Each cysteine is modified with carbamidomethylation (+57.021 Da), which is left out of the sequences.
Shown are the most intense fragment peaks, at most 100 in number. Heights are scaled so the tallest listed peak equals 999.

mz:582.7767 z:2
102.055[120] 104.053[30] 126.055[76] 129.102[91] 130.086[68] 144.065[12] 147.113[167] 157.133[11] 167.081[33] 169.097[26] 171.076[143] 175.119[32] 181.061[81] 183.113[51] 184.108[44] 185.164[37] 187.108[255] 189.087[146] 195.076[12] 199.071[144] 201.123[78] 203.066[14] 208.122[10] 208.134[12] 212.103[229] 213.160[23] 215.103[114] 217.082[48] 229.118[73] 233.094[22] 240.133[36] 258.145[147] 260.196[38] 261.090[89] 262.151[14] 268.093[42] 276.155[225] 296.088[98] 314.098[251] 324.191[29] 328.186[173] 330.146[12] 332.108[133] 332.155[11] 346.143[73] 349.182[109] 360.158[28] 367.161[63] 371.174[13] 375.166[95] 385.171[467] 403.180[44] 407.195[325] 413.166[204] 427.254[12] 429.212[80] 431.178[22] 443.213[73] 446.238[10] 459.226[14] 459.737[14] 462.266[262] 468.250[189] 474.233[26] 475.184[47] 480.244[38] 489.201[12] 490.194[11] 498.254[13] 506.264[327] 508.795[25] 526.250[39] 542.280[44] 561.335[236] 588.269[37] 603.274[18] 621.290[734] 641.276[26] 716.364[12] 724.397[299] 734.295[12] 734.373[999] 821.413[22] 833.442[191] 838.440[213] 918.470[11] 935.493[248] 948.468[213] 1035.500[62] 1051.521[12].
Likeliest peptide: ESDVIDVMEK
Confidence in the match: almost certain
Next best: none found
Formula: C48H81N11O20S
Precursor error: +0.7 ppm
From protein: Sorbin and SH3 domain-containing protein 2 (SORBS2, O94875)
Residues: 1064-1073
Species: Homo sapiens
Order taken from the database: none
What each peak is:
102.055,a1
104.053,immonium M
129.102,y1-H2O
130.086,y1-NH3
147.113,y1
185.164,int. VI-CO
187.108,int. DV-CO
189.087,a2
199.071,b2-H2O
201.123,int. ID-CO
203.066,int. SD
213.160,int. VI
215.103,int. DV
217.082,b2
229.118,int. ID
233.094,int. ME-CO
258.145,y2-H2O
261.090,int. ME
276.155,y2
314.098,b3-H2O
328.186,int. DVI
332.108,b3
346.143,int. DVM
360.158,int. VME
403.180,a4
407.195,y3
413.166,b4-H2O
427.254,int. VIDV
431.178,b4
443.213,int. DVID
459.226,int. IDVM
475.184,int. DVME
506.264,y4
526.250,b5-H2O
603.274,y5-H2O
621.290,y5
641.276,b6-H2O
716.364,y6-H2O
734.373,y6
833.442,y7
948.468,y8
1035.500,y9

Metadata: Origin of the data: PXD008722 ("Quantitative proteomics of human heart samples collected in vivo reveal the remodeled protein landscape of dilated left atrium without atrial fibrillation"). Taxonomy: Homo sapiens. Digestion was done with trypsin. Recorded with HCD fragmentation (instrument: Q Exactive).